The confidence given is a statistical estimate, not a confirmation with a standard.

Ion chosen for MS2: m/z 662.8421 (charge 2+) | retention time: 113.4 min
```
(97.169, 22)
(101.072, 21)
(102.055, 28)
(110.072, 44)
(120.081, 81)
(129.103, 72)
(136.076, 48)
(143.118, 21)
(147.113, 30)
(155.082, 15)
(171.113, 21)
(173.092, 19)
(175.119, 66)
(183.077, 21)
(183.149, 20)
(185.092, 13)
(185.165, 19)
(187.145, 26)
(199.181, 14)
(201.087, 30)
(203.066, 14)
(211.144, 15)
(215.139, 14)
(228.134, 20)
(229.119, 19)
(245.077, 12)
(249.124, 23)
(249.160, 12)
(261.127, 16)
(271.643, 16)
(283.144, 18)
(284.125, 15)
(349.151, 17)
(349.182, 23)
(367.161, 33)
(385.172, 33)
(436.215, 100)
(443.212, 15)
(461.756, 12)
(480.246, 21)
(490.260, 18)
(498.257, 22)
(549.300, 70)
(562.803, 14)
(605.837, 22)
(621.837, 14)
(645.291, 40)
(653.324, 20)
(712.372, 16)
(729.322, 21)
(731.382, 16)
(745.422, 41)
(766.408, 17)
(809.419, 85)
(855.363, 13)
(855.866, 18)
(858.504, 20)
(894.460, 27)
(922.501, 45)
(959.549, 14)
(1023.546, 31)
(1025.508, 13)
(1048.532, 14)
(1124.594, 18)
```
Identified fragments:
175.119,y1 +R
349.182,y3 +SS
436.215,y4 +S
549.300,y5 +I
809.419,y7 +M[Oxidation]L
922.501,y8 +L
461.756,y8 2+
1023.546,y9 +T
1124.594,y10 +T
562.803,y10 2+
201.087,b2 +EA
745.422,y7-CH4SO
858.504,y8-CH4SO
959.549,y9-CH4SO
183.077,b2-H2O
284.125,b3-H2O
385.172,b4-H2O
498.257,b5-H2O
645.291,b6-H2O
102.055,a1
173.092,a2
ID: EATTLM[Oxidation]LISSSR
Assignment confidence: 99%
Error: -0.6 ppm
Species: Drosophila melanogaster
Observed mass: 1323.670 Da
Order taken from the database: E1-A2, M6-L7
Probably mixed in: VAGAMQLYSVER (2+), giving b2 171.113, b3 228.134, y4 490.260, y5 653.324, y6 766.408, y8 1025.508

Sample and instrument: Origin (species): Drosophila melanogaster. Sample conditions: strain: S2R+; material: cells; genotype: control knockdown (lacZ dsRNA). Digestion protease: trypsin. Spectra were acquired by HCD fragmentation; the instrument was Q Exactive Plus.